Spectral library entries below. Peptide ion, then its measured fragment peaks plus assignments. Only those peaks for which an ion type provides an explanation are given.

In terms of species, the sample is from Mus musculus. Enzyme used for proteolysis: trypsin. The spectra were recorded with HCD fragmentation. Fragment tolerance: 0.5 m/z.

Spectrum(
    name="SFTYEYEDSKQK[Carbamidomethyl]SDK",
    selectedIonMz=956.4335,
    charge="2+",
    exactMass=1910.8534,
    peaks=[(207.09, 100, "a2"), (839.65, 91, "y13(2+)"), (336.15, 87, "b3"), (947.69, 81, "precursor-H2O(2+)"), (235.08, 60, "b2"), (789.09, 57, "y12(2+)"), (877.40, 50, "y7"), (643.13, 49, "y10(2+)"), (349.15, 42, "y3"), (534.19, 41, "y4"), (883.58, 40, "b14(2+)"), (662.26, 39, "y5"), (610.17, 38, "b5-H2O"), (318.11, 35, "b3-H2O"), (628.30, 34, "b5"), (707.49, 31, "y11(2+)"), (129.07, 25, "y1-H2O"), (782.52, 18, "b12(2+)"), (1413.72, 17, "y11"), (992.39, 17, "y8"), (147.16, 16, "y1"), (629.13, 16, "b5 isotope"), (600.22, 16, "a5"), (878.30, 15, "y7 isotope"), (773.19, 15, "b6-H2O"), (135.95, 15, "imm Y"), (262.16, 15, "y2"), (499.15, 14, "b4")]
)
Confidence: probable, 90%